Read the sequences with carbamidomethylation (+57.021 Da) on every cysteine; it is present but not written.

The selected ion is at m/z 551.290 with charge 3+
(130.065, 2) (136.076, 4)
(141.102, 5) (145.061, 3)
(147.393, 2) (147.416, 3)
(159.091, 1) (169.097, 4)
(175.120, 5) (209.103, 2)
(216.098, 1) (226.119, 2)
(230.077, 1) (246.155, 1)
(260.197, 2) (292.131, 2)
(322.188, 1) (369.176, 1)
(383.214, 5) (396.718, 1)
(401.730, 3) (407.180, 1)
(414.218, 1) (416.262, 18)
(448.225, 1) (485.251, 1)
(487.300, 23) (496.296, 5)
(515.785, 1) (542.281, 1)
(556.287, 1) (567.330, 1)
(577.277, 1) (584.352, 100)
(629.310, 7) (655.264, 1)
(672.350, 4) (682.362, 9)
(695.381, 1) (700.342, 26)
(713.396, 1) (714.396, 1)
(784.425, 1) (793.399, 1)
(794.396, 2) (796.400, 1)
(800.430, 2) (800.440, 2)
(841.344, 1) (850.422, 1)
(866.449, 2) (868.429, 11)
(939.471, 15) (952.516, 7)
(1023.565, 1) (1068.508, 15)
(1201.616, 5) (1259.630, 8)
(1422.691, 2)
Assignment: SGAYLHAPAAEPAGLAR (0.99)
Formula: C73H114N22O22
Calculated monoisotopic mass: 1650.8478 Da
Explained intensity: 79%
Cleavages seen: 11 of 16
Source protein: Focadhesin (LOC113502243, A0A7E5WGK3)
Position in protein: 776-792
Species: Trichoplusia ni
Measured neutral mass: 1650.848 Da
Residues the ladder does not order: S1-G2, Y4-H6, P8-A9, G14-L15
Peak labels:
y1	175.120
y2	246.155
y4	416.262
y5	487.300
y6	584.352
y7	713.396
y8	784.425
y10	952.516
y11	1023.565
b2	145.061
b3	216.098
b6	629.310
b7	700.342
b9	868.429
b10	939.471
b11	1068.508
y6-NH3	567.330
y7-H2O	695.381
b9-H2O	850.422
a7	672.350
int(AP-CO)	141.102
int(AP)	169.097
int(HA)	209.103
int(PAG)	226.119
int(GAY)	292.131
int(LHA)	322.188
int(PAAE)	369.176
int(AYLH)	485.251
imm(Y)	136.076

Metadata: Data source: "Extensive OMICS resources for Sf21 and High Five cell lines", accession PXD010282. Organisms in this study: Spodoptera frugiperda and Trichoplusia ni. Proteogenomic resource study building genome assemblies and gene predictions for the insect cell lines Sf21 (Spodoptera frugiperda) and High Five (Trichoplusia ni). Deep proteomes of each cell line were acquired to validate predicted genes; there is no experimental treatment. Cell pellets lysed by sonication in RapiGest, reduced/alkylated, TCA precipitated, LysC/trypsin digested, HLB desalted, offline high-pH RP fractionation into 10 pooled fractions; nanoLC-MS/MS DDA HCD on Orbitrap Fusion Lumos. Sample details: strain: High Five; material: cells; extract: tryptic peptides, high pH reversed-phase prefractionated; method: MaxQuant Andromeda peak list, HCD FTMS. The peptides result from digestion with trypsin. Peaks come from MaxQuant's processed lists, in which most multiply charged fragments are given as 1+.